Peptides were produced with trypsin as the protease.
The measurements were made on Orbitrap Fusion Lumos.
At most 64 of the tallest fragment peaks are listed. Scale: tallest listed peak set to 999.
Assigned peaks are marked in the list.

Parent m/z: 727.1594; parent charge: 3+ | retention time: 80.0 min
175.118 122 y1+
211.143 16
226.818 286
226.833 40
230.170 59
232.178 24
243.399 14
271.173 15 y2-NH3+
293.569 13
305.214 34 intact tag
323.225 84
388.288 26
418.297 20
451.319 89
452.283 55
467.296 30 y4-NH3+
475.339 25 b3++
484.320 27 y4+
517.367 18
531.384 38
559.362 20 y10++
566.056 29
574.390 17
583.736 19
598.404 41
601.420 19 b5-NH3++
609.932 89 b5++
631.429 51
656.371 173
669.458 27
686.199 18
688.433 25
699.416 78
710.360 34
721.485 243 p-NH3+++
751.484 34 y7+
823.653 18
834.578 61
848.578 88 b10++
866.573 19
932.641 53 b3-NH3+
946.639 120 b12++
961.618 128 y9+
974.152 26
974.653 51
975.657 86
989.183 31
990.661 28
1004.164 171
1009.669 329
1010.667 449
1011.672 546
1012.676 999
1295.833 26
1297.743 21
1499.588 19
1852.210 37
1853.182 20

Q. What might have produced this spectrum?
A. (tmtpro)-K(tmtpro)IVIRPLPGLPVIR
Certainty: 0.99

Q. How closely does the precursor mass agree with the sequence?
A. The calculated m/z is 727.1603, so the error is -1.2 ppm.

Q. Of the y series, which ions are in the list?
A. y1, y4, y7, y9 and y10.